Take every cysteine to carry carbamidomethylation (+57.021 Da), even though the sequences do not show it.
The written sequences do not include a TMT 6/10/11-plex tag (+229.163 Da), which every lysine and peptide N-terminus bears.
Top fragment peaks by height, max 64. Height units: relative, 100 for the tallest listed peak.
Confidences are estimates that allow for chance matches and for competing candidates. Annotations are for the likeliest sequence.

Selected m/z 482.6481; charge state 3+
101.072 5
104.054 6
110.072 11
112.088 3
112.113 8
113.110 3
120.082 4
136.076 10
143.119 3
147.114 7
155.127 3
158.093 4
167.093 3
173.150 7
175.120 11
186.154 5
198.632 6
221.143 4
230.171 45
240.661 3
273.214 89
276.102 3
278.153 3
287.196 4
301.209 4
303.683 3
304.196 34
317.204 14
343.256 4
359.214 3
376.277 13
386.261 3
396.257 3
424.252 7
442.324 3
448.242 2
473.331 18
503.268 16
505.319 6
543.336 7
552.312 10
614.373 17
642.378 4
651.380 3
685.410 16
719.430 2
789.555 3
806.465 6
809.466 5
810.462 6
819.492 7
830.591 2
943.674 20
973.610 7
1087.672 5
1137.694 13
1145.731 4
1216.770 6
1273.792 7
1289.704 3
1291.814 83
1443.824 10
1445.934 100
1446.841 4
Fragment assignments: 376.277: y1 | 473.331: y2 | 830.591: y3 | 943.674: y4 | 1145.731: y6 | 301.209: b1 | 503.268: b3 | 973.610: b5 | 273.214: a1 | 1445.934: parent | 230.171: cleaved tag
Peptide: ASDIKPK (confident)
Modifications: only the fixed ones
Error: +0.2 ppm
Intensity explained: 43%
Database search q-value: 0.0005
Observed mass: 1444.922 Da
Order not fixed by the main ion series: S2-D3

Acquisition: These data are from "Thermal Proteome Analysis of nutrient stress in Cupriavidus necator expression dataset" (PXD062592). Sample from Cupriavidus necator H16. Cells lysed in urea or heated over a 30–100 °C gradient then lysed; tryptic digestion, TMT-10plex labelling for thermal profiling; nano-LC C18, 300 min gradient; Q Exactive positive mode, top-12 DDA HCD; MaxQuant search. Experimental condition: strain: H16; material: cells. Proteins were proteolysed with trypsin. Spectra were acquired on Q Exactive. The peak lists were processed by MaxQuant, which moves fragments of known charge to their 1+ m/z.